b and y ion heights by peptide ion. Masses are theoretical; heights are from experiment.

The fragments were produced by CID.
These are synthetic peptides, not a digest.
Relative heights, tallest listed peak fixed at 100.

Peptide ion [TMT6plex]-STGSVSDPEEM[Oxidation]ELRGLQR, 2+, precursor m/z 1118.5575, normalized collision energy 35
- 661.372: 2 (b5)
- 742.468: 3 (y6)
- 748.404: 2 (b6)
- 863.431: 100 (b7)
- 1018.546: 2 (y8)
- 1089.526: 3 (b9)
- 1218.569: 5 (b10)
- 1373.684: 44 (y11)

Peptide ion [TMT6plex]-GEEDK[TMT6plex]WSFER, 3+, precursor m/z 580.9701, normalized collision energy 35
- 175.119: 10 (y1)
- 226.119: 1 (y3 2+)
- 269.635: 3 (y4 2+)
- 287.192: 4 (b1)
- 304.162: 1 (y2)
- 416.234: 12 (b2)
- 451.230: 3 (y3)
- 509.284: 15 (b5 2+)
- 538.262: 6 (y4)
- 541.303: 80 (y6 2+)
- 545.277: 11 (b3)
- 598.817: 11 (y7 2+)
- 602.324: 16 (b6 2+)
- 645.840: 25 (b7 2+)
- 660.304: 76 (b4)
- 663.338: 9 (y8 2+)
- 719.374: 26 (b8 2+)
- 724.341: 6 (y5)
- 727.859: 2 (y9 2+)
- 783.896: 100 (b9 2+)

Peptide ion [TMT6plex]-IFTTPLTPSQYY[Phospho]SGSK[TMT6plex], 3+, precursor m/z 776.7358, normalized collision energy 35
- 343.254: 3 (b1)
- 376.276: 18 (y1)
- 463.308: 8 (y2)
- 490.323: 3 (b2)
- 507.231: 11 (y6 2+)
- 520.329: 12 (y3)
- 571.260: 7 (y7 2+)
- 591.370: 1 (b3)
- 607.361: 25 (y4)
- 614.776: 3 (y8 2+)
- 663.302: 100 (y9 2+)
- 692.418: 20 (b4)
- 713.826: 27 (y10 2+)
- 789.471: 1 (b5)
- 818.895: 15 (y12 2+)
- 850.391: 19 (y5)
- 869.419: 3 (y13 2+)
- 902.555: 25 (b6)
- 993.477: 2 (y15 2+)
- 1003.603: 85 (b7)
- 1013.454: 15 (y6)
- 1100.655: 1 (b8)
- 1187.687: 4 (b9)
- 1228.545: 7 (y8)
- 1315.746: 5 (b10)
- 1325.598: 6 (y9)

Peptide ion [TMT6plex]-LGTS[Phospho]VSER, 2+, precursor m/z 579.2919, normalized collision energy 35
- 175.119: 16 (y1)
- 304.162: 15 (y2)
- 329.134: 1 (y5 2+)
- 343.254: 19 (b1)
- 379.658: 2 (y6 2+)
- 391.194: 45 (y3)
- 400.276: 13 (b2)
- 408.168: 1 (y7 2+)
- 490.262: 100 (y4)
- 501.323: 19 (b3)
- 657.260: 8 (y5)
- 668.322: 17 (b4)
- 758.308: 5 (y6)
- 767.390: 6 (b5)
- 815.329: 13 (y7)
- 854.422: 4 (b6)
- 983.465: 27 (b7)

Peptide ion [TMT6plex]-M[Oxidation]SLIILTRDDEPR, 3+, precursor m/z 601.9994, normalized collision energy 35
- 175.119: 3 (y1)
- 272.172: 78 (y2)
- 401.214: 17 (y3)
- 516.241: 9 (y4)
- 587.365: 2 (b8 2+)
- 631.268: 2 (y5)
- 644.878: 20 (b9 2+)
- 670.880: 46 (y11 2+)
- 690.406: 2 (b4)
- 702.392: 60 (b10 2+)
- 714.396: 2 (y12 2+)
- 766.913: 100 (b11 2+)
- 803.490: 2 (b5)
- 815.440: 2 (b12 2+)

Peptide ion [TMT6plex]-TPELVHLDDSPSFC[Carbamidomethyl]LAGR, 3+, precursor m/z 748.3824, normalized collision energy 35
- 232.140: 1 (y2)
- 303.178: 4 (y3)
- 331.218: 7 (b1)
- 416.262: 3 (y4)
- 453.766: 43 (b6 2+)
- 454.226: 34 (y8 2+)
- 497.742: 2 (y9 2+)
- 510.308: 15 (b7 2+)
- 557.313: 18 (b3)
- 567.821: 40 (b8 2+)
- 576.292: 8 (y5)
- 612.769: 2 (y11 2+)
- 625.335: 60 (b9 2+)
- 669.311: 44 (y12 2+)
- 670.397: 51 (b4)
- 717.377: 22 (b11 2+)
- 723.361: 7 (y6)
- 737.841: 9 (y13 2+)
- 760.893: 3 (b12 2+)
- 769.466: 100 (b5)
- 787.375: 3 (y14 2+)
- 810.393: 8 (y7)
- 834.428: 4 (b13 2+)
- 843.917: 4 (y15 2+)
- 906.525: 12 (b6)
- 907.445: 60 (y8)
- 908.438: 35 (y16 2+)
- 914.443: 6 (b14 2+)
- 956.965: 3 (y17 2+)
- 970.985: 3 (b15 2+)
- 994.477: 43 (y9)
- 1006.503: 7 (b16 2+)
- 1019.609: 1 (b7)
- 1035.014: 3 (b17 2+)
- 1109.504: 20 (y10)
- 1134.636: 1 (b8)
- 1224.531: 41 (y11)
- 1249.663: 1 (b9)
- 1336.695: 1 (b10)
- 1337.615: 21 (y12)
- 1474.674: 3 (y13)

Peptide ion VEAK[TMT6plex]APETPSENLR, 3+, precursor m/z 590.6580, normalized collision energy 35
- 175.119: 2 (y1)
- 229.118: 5 (b2)
- 300.155: 3 (b3)
- 329.210: 10 (b4 2+)
- 358.190: 10 (y6 2+)
- 364.729: 19 (b5 2+)
- 402.246: 2 (y3)
- 408.714: 5 (y7 2+)
- 413.255: 5 (b6 2+)
- 473.235: 2 (y8 2+)
- 477.777: 12 (b7 2+)
- 521.762: 100 (y9 2+)
- 528.300: 35 (b8 2+)
- 531.289: 3 (y4)
- 557.280: 16 (y10 2+)
- 576.827: 9 (b9 2+)
- 618.321: 4 (y5)
- 620.343: 1 (b10 2+)
- 657.413: 11 (b4)
- 684.864: 1 (b11 2+)
- 715.373: 44 (y6)
- 728.450: 56 (b5)
- 735.909: 16 (y11 2+)
- 771.428: 15 (y12 2+)
- 798.428: 4 (b13 2+)
- 816.421: 18 (y7)
- 835.949: 1 (y13 2+)
- 945.464: 5 (y8)
- 954.546: 2 (b7)
- 1042.516: 49 (y9)
- 1055.593: 2 (b8)
- 1113.553: 2 (y10)